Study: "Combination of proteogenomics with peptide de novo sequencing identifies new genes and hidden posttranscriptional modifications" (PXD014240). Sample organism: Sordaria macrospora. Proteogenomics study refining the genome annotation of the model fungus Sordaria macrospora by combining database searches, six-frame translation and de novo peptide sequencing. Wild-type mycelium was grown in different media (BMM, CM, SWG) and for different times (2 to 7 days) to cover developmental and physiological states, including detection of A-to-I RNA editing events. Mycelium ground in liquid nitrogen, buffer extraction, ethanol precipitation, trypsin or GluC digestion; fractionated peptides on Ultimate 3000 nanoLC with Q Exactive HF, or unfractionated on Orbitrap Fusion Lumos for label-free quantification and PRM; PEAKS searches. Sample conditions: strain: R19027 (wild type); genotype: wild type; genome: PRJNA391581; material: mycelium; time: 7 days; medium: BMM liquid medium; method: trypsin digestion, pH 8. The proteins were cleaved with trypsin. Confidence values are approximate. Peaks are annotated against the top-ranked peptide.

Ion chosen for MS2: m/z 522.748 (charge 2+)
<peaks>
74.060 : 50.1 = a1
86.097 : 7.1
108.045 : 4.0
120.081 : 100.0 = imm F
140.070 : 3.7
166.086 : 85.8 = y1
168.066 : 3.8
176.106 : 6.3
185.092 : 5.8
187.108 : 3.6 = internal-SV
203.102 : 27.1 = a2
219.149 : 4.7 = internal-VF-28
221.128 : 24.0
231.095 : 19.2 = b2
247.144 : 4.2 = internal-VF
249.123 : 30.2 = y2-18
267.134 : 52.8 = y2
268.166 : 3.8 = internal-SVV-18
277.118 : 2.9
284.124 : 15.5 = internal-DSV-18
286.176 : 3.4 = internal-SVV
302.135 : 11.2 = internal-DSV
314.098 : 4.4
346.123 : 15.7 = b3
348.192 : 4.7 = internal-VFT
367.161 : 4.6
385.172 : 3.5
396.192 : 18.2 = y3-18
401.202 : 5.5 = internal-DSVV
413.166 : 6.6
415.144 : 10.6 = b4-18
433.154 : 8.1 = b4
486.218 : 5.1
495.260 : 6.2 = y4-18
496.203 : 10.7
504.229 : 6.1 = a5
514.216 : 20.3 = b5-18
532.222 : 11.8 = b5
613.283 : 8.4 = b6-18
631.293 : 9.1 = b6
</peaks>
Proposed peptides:
1. TEDSVVFTF - 0.99
Modifications: none; Formula: C48H69N9O17; Cleavages seen: 7 of 8; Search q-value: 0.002; From protein: Glutaminase A (SMACR_02525, A0A8S8ZQD4); Position in protein: 284-292; Residues the ladder does not order: T1-E2